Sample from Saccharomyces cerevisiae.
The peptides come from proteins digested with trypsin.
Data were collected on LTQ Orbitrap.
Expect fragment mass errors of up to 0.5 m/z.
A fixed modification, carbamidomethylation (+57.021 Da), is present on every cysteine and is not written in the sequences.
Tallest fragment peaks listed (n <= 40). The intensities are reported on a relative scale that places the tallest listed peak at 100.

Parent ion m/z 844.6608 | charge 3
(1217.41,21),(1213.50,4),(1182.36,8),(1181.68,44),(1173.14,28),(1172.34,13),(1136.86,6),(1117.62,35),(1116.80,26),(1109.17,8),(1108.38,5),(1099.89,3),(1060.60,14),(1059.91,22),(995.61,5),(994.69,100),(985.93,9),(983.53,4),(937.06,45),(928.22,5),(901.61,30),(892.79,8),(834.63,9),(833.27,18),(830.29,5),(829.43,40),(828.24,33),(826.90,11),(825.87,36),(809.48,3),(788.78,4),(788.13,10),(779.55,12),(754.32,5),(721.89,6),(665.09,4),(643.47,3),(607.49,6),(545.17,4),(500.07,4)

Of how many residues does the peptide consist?
Length: 22 residues.

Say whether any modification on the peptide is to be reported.
None.

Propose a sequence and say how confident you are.
VAENMDADEDNDDDNDNEHINK (prob. 0.99)

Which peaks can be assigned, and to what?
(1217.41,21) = y21++,(1213.50,4) = y10,(1182.36,8) = unknown,(1181.68,44) = y20++,(1173.14,28) = unknown,(1172.34,13) = y20-H2O++,(1136.86,6) = unknown,(1117.62,35) = unknown,(1116.80,26) = y19++,(1109.17,8) = unknown,(1108.38,5) = unknown,(1099.89,3) = unknown,(1060.60,14) = unknown,(1059.91,22) = y18++,(995.61,5) = unknown,(994.69,100) = y17++,(985.93,9) = unknown,(983.53,4) = y8,(937.06,45) = y16++,(928.22,5) = unknown,(901.61,30) = y15++,(892.79,8) = unknown,(834.63,9) = unknown,(833.27,18) = unknown,(830.29,5) = unknown,(829.43,40) = unknown,(828.24,33) = b8-H2O,(826.90,11) = unknown,(825.87,36) = unknown,(809.48,3) = unknown,(788.78,4) = unknown,(788.13,10) = y20+++,(779.55,12) = y13++,(754.32,5) = y6,(721.89,6) = y12++,(665.09,4) = y11++,(643.47,3) = unknown,(607.49,6) = y10++,(545.17,4) = b5,(500.07,4) = unknown

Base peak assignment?
The peak at m/z 994.69 is the ion y17++, which here means the last 17 residues (DADEDNDDDNDNEHINK), charge 2+.

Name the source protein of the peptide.
Serine/threonine-protein kinase STE20 (STE20, Q03497), residues 893 to 914.

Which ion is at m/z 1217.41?
It is y21++ at m/z 1217.41: the last 21 residues (AENMDADEDNDDDNDNEHINK), charge 2+.